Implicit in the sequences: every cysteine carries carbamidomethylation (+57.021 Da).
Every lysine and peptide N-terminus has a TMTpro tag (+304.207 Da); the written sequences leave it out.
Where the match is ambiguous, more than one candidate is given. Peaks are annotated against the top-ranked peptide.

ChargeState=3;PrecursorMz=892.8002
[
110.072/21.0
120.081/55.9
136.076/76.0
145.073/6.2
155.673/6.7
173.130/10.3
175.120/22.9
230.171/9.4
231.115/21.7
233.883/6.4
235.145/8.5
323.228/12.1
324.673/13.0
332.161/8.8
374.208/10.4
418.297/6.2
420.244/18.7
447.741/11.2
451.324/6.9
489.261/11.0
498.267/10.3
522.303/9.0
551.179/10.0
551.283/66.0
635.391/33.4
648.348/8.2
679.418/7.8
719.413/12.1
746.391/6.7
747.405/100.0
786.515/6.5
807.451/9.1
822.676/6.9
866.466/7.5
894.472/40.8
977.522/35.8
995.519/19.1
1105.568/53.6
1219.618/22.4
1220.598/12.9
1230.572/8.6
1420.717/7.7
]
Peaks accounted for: 120.081 (immonium F); 136.076 (immonium Y); 175.120 (y1+); 420.244 (b1+); 447.741 (y8++); 522.303 (y4+); 551.283 (b2+); 635.391 (y5+); 719.413 (a4+); 747.405 (b4+); 807.451 (y7+); 894.472 (b5+); 977.522 (b6-H2O+); 995.519 (b6+); 1105.568 (y10+); 1219.618 (y11+)
Top hit: DMPVFTYVSINPNSGDIYALR
Chance of being right: 99%
Mods: only the fixed ones
Elemental formula: C115[13C]7H187N27[15N]2O36S
Calculated monoisotopic mass: 2675.3590 Da
Error: +7.4 ppm
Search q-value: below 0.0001
Source protein: Protocadherin-19 (Pcdh19, Q80TF3)
Position in protein: 499-519
Protein's organism: Mus musculus
Order not fixed by the main ion series: P3-V4, Y7-I10, P12-N13, G15-D16, Y18-L20

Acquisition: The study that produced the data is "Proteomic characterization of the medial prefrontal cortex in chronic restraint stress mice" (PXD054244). Sample origin: Mus musculus. Recorded for this sample: material: medial prefrontal cortex. The sample was digested using trypsin. The peptides were measured on Orbitrap Fusion Lumos.